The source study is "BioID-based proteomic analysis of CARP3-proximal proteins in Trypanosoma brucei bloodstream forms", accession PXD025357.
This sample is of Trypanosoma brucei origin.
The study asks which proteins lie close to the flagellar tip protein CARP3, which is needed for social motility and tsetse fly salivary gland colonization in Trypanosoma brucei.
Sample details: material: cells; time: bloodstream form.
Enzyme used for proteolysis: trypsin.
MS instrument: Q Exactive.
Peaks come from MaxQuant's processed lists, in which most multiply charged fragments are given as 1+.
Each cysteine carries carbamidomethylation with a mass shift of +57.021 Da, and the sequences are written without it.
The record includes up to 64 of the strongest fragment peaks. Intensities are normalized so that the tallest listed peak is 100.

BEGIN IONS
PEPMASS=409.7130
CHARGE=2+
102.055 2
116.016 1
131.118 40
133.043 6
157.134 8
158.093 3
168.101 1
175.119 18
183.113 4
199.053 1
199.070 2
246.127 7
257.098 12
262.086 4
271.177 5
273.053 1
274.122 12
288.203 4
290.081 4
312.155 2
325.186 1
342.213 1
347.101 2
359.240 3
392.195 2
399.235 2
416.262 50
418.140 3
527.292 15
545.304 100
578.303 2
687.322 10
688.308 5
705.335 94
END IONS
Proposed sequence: LCEGALR (very high)
Modifications: only the fixed ones; Molecular formula: C33H59N11O11S; Monoisotopic mass: 817.4116 Da; Cleavages seen: 6 of 6; Stretches of unproven order: none
Marked peaks: y5 (545.304) | y6 (705.335) | y4 (416.262) | y1 (175.119) | y5-H2O (527.292) | b2 (274.122) | y6-H2O (687.322) | a2 (246.127) | imm. C(cam) (133.043) | y2-NH3 (271.177) | y6-NH3 (688.308) | internal CE-CO (262.086) | internal CE (290.081) | y2 (288.203) | y1-NH3 (158.093) | y3 (359.240) | internal CEGA (418.140) | internal CEG (347.101) | imm. E (102.055) | y4-NH3 (399.235) | y3-NH3 (342.213)